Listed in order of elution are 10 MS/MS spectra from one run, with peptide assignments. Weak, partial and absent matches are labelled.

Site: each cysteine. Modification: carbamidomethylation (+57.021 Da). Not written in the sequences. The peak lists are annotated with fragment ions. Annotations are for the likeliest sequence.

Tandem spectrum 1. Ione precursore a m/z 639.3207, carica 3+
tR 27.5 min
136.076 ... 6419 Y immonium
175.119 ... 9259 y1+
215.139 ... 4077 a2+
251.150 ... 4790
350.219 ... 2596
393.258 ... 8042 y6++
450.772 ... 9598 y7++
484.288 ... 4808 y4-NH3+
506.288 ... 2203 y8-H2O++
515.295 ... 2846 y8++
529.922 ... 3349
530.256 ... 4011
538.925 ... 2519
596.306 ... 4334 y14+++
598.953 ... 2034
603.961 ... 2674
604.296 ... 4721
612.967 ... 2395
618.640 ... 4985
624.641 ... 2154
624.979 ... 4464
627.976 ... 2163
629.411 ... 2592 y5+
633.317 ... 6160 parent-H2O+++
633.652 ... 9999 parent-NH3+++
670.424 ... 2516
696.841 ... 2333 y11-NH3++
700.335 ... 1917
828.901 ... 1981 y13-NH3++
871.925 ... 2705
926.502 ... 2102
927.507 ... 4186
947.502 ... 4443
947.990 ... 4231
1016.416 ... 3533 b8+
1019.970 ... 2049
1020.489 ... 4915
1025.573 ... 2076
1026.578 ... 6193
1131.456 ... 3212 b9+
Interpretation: ELTYQTEEDRKNVLR plus a sodium ion in place of a proton (+21.982 Da), site not determined
Certainty: 0.40
Other contenders: none in contention

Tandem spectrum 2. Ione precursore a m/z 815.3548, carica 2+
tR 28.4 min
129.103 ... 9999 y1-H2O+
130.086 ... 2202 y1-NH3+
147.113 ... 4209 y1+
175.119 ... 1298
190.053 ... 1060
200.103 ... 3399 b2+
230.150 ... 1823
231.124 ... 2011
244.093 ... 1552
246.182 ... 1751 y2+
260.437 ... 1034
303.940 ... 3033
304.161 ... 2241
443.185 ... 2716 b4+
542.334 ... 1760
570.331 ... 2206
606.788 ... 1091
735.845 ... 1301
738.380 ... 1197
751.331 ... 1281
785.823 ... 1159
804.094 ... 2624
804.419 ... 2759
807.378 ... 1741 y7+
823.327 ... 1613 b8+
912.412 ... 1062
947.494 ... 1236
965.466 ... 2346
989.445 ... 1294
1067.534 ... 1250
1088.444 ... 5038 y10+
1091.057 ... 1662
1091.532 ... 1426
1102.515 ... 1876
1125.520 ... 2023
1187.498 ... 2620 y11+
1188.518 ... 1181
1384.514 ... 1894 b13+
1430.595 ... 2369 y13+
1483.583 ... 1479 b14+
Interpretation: AQNEVGSDACVCAVK plus a sodium ion in place of a proton (+21.982 Da), site not determined
Certainty: 0.40
Other contenders: none in contention

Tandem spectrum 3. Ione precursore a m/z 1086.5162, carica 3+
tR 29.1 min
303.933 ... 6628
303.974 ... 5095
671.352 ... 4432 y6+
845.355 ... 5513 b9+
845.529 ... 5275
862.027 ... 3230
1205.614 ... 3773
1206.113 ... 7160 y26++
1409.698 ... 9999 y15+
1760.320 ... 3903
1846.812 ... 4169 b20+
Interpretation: SAGGWGEAEGGKDGTAKEGTPGGTAQAGVEAQPAR picked at isotope +2
Certainty: 0.60
Other contenders: none in contention

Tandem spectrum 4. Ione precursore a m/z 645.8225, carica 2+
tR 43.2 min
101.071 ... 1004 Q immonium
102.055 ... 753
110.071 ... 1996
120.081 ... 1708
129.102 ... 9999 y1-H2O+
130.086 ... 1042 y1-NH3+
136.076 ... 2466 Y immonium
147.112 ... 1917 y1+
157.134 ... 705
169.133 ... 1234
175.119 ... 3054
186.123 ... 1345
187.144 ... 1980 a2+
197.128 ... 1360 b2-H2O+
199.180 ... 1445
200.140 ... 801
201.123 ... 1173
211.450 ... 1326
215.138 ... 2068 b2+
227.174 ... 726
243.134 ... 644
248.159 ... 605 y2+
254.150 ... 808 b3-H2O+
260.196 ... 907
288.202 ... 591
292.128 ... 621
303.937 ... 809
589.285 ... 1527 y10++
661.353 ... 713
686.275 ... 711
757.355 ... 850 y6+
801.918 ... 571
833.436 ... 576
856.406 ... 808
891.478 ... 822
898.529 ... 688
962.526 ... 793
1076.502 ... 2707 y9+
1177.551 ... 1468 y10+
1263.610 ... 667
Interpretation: ITGYVVEMQTK + a sodium ion in place of a proton (+21.982 Da) (site open)
Certainty: 0.90
Other contenders: none in contention
Protein match: Titin (Ttn, A2ASS6)

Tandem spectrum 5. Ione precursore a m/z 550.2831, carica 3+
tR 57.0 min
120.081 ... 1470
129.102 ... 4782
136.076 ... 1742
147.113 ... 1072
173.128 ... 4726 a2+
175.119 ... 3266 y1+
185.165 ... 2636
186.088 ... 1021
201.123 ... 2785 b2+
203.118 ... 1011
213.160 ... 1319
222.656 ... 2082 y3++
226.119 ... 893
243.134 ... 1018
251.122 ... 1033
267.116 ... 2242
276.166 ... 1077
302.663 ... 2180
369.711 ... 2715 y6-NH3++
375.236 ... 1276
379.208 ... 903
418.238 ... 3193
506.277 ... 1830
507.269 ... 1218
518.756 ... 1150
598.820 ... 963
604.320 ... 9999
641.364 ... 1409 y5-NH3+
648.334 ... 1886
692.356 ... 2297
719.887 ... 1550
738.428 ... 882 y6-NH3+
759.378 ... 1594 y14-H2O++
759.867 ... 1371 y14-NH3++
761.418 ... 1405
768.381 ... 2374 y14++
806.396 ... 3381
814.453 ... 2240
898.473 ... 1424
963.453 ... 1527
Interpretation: ISDAVAALDPVDLRR and a calcium ion in place of two protons (+37.947 Da), position not fixed by the fragments
Certainty: 0.40
Other contenders: none in contention

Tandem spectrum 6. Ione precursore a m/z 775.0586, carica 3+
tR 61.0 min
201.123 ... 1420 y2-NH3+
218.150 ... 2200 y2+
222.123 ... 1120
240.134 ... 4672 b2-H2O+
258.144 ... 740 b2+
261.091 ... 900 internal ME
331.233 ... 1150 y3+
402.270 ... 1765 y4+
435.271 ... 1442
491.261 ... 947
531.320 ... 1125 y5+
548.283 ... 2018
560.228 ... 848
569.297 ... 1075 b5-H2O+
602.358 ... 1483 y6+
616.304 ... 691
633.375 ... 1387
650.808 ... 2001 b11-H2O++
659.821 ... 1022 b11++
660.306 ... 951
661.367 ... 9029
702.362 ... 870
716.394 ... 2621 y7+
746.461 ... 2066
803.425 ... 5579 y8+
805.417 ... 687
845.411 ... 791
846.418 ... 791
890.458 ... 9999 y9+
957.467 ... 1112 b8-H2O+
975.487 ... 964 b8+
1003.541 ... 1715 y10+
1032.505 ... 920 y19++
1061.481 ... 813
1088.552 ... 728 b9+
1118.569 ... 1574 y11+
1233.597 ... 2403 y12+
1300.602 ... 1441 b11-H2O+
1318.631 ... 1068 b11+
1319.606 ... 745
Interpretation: EKSELKMEIDDLSSNAEAIAK picked at isotope +2
Certainty: 0.99
Other contenders: none in contention
Backbone bonds with an ion: 13 of 20
Protein match: Myosin-8 (Myh8, P13542)

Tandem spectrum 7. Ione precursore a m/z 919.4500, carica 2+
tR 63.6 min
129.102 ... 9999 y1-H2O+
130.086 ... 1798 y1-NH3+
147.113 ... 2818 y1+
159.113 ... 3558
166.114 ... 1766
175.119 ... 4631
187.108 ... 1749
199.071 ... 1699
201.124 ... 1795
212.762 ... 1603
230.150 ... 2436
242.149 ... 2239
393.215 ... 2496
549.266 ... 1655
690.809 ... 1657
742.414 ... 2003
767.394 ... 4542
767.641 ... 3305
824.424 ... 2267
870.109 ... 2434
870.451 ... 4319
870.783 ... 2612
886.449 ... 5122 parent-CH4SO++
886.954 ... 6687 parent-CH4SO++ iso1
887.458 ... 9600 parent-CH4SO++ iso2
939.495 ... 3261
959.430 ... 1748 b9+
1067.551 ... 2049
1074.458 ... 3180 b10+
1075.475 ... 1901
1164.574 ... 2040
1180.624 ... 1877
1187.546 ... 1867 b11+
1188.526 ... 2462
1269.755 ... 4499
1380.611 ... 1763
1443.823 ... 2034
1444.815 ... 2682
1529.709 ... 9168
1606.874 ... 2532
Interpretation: KGSGEEEEIDIM(ox)ELLK picked at isotope +2
Certainty: 0.80
Other contenders: none in contention

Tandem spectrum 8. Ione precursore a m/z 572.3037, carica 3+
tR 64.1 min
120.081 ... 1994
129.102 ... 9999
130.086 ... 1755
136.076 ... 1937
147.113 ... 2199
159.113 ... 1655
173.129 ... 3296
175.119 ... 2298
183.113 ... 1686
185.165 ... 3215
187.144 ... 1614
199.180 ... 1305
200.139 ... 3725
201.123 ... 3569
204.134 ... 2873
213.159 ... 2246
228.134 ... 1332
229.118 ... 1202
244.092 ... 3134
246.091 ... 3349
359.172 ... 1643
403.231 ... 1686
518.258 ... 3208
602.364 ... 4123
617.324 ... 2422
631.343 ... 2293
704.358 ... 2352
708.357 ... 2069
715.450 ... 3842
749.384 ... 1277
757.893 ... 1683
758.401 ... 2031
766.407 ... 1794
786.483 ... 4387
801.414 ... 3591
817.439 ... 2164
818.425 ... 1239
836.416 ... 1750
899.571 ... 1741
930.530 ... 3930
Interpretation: unknown

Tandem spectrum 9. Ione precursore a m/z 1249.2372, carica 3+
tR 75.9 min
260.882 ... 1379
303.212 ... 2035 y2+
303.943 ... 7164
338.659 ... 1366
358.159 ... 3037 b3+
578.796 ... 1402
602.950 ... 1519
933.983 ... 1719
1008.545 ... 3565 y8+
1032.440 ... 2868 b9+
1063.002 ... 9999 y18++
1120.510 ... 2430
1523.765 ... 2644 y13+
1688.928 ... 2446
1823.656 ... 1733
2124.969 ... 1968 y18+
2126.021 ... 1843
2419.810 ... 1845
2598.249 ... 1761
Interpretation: IDEVSCDNVSISWNPPEYDGGCQISNYIVEKR picked at isotope +2
Certainty: 0.30
Other contenders: IDEVSCDNVSISWN(deam)PPEYDGGCQISNYIVEKR picked at isotope +1 - 0.30
A deamidated peptide is hard to tell from a heavier isotope of the unmodified one.

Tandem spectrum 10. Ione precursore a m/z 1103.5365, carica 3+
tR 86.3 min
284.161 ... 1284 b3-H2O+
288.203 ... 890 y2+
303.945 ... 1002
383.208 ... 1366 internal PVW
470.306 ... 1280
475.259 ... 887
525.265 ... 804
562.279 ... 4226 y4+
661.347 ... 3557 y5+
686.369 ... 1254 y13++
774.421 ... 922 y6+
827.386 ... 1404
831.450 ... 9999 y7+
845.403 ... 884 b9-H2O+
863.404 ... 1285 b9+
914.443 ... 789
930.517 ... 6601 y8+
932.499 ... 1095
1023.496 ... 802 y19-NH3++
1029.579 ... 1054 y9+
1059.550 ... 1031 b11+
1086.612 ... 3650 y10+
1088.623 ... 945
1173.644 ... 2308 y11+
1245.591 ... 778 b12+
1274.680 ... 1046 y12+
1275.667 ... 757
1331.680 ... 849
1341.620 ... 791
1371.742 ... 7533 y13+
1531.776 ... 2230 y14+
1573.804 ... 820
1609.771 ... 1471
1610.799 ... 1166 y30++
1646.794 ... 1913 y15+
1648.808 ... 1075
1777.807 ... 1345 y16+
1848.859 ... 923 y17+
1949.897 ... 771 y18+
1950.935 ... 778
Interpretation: STLATSSSQPVWLTAMDCPTSGVVGLVNCLR picked at isotope +1
Certainty: 0.85
Other contenders: none in contention
Backbone bonds with an ion: 20 of 30
Protein match: Fatty acid synthase (Fasn, P19096)

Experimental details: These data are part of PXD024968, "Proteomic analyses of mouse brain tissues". Species of origin: Mus musculus. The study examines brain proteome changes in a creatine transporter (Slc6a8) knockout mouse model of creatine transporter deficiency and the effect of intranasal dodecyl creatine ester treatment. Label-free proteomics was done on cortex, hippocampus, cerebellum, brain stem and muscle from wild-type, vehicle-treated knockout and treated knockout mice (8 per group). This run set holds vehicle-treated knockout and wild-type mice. Tissue proteins run briefly into an SDS-PAGE gel, single band excised, trypsin digested; label-free shotgun LC-MS/MS on a Q Exactive HF; Mascot search against mouse SwissProt. The peptides result from digestion with trypsin. Instrument and fragmentation method: Q Exactive HF, HCD.